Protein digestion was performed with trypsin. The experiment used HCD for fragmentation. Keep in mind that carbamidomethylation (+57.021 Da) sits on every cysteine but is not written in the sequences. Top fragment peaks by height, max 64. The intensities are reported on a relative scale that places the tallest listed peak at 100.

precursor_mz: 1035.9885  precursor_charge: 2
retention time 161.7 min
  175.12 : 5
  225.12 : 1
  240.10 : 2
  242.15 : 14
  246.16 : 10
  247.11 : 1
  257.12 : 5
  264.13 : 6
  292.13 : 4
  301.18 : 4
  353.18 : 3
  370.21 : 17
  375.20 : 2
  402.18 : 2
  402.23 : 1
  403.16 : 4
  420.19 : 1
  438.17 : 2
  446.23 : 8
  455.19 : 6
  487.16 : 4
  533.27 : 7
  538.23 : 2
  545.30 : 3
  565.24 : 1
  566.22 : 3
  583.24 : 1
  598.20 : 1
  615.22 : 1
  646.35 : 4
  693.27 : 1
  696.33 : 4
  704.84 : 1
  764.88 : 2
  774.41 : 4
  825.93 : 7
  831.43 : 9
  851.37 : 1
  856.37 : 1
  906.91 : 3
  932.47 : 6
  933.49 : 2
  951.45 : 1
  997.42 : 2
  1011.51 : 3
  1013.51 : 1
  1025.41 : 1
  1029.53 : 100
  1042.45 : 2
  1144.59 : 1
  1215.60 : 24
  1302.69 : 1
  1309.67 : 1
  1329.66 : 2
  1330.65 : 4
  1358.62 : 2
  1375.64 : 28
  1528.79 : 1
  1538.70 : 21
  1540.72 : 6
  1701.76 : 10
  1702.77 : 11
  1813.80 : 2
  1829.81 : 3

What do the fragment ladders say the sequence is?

The 2+ precursor at m/z 1035.9885 corresponds to a neutral mass of 2069.962 Da.

From a start of water plus a proton (19.018), the y ions read from the C-terminal end:
y1 175.12: +156.10 = R
y2 246.16: +71.04 = A
y3 375.20: +129.04 = E
y4 446.23: +71.03 = A
y5 545.30: +99.07 = V
y6 646.35: +101.05 = T
y? 774.41: +128.06 = a gap that could be Q, or A + G
y? 831.43: +57.02 = G
y? 932.47: +101.04 = T
y? 1029.53: +97.06 = P
y? 1215.60: +186.07 = W
y? 1375.64: +160.04 = C(+57.02)
y? 1538.70: +163.06 = Y
y? 1701.76: +163.06 = Y
y? 1829.81: +128.05 = Q
Between the last y ion and the whole peptide (MH+): 241.16 = a gap that could be K + L/I, or L/I + Q

In the b series, reading runs from the N-terminus and begins at a proton (1.007):
b2 242.15: +241.14 = a gap that could be L/I + Q
b3 370.21: +128.06 = Q
b4 533.27: +163.06 = Y
b5 696.33: +163.06 = Y
b6 856.37: +160.04 = C(+57.02)
b7 1042.45: +186.08 = W

The steps fix <gap 241.14>QYYCWPTG<gap 128.06>TVAEAR, where a mass stands for residues that they leave open.

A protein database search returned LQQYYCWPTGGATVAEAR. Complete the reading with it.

241.14 Da is LQ, whose residues add up to 241.143.
128.06 Da is GA, whose residues add up to 128.059.
Calculated mass 2069.963 Da; observed 2069.962 Da.

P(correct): 99%
Interpreted peaks:
175.12 y1
246.16 y2
375.20 y3
446.23 y4
545.30 y5
646.35 y6
774.41 y8
831.43 y9
932.47 y10
1029.53 y11
1215.60 y12
1375.64 y13
1538.70 y14
1701.76 y15
851.37 y15^2
1829.81 y16
242.15 b2
370.21 b3
533.27 b4
696.33 b5
856.37 b6
1042.45 b7
1011.51 y11-H2O
1358.62 y13-NH3
906.91 y16-NH3^2
225.12 b2-NH3
353.18 b3-NH3
1025.41 b7-NH3
257.12 int. QQ
264.13 int. QY-CO
292.13 int. QY
420.19 int. QQY
455.19 int. QYY
487.16 int. YYC
615.22 int. QYYC
1702.77 y15 isotope